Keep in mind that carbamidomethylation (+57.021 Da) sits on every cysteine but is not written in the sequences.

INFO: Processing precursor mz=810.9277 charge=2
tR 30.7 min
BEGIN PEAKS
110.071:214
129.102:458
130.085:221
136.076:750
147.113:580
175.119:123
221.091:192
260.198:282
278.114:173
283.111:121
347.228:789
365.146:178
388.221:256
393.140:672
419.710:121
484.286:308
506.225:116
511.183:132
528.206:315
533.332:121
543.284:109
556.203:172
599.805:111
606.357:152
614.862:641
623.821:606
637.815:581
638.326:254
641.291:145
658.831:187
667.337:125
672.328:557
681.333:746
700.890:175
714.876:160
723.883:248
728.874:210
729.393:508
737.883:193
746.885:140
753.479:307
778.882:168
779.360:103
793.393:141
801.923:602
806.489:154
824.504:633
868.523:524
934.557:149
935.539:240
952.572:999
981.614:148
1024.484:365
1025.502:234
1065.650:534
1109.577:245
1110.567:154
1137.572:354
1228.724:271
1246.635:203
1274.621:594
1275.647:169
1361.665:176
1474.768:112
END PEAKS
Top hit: YGGDYLQARIHSLK
Match probability: 99%
Modified residues: none
Formula: C73H113N21O21
Calculated mass: 1619.8420 Da
Assigned peaks:
110.071 → immonium H
129.102 → y1-H2O
130.085 → y1-NH3
136.076 → immonium Y
147.113 → y1
221.091 → b2
260.198 → y2
278.114 → b3
347.228 → y3
365.146 → a4
393.140 → b4
484.286 → y4
528.206 → a5
533.332 → y9++
556.203 → b5
606.357 → y10-NH3++
614.862 → y10++
637.815 → b11++
672.328 → b12-H2O++
681.333 → b12++
700.890 → y12++
728.874 → b13-H2O++
729.393 → y13++
737.883 → b13++
753.479 → y6
801.923 → prec-H2O++
806.489 → y7-H2O
824.504 → y7
934.557 → y8-H2O
935.539 → y8-NH3
952.572 → y8
1024.484 → b9
1065.650 → y9
1109.577 → a10
1137.572 → b10
1228.724 → y10
1246.635 → a11
1274.621 → b11
1361.665 → b12
1474.768 → b13

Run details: Experimental condition: run type: standard. Fragmentation technique: HCD. Material: synthetic peptides.